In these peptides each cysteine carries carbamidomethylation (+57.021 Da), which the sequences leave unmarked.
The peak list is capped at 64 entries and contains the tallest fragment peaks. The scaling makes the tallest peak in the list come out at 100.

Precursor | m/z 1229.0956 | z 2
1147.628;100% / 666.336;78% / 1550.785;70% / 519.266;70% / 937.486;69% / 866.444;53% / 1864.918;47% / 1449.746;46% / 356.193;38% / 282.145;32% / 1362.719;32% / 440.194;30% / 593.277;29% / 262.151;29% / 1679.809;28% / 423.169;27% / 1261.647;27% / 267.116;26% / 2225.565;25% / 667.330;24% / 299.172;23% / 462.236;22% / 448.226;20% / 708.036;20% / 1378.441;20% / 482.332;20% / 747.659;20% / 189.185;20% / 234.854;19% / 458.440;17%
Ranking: {"MYQK(ac)GQETSTNPIASIFAWSR": "99%"}
PTMs: acetylation on K4 | Molecular formula: C109H165N29O34S | Calculated monoisotopic mass: 2456.1794 Da | Precursor mass error: -1.1 ppm | Share of listed intensity explained: 77% | Bond coverage: 14 of 20 | Protein's organism: Mus musculus | Neutral mass: 2456.177 Da
Ions assigned: [(262.151, "y2"), (267.116, "a2"), (299.172, "int QK(ac)"), (356.193, "int QK(ac)G"), (423.169, "b3"), (448.226, "y3"), (462.236, "int YQK(ac)"), (519.266, "y4"), (593.277, "b4"), (666.336, "y5"), (866.444, "y7"), (937.486, "y8"), (1147.628, "y10"), (1261.647, "y11"), (1362.719, "y12"), (1449.746, "y13"), (1550.785, "y14"), (1679.809, "y15"), (1864.918, "y17")]

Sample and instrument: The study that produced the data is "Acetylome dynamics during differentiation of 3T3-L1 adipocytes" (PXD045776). The sample was taken from Mus musculus. Sample conditions: strain: 3T3-L1; material: differentiating adipocyte cells; extract: acetyl-lysine peptide immunoaffinity enrichment. Proteolysis was carried out with trypsin. Spectra were acquired on Q Exactive HF.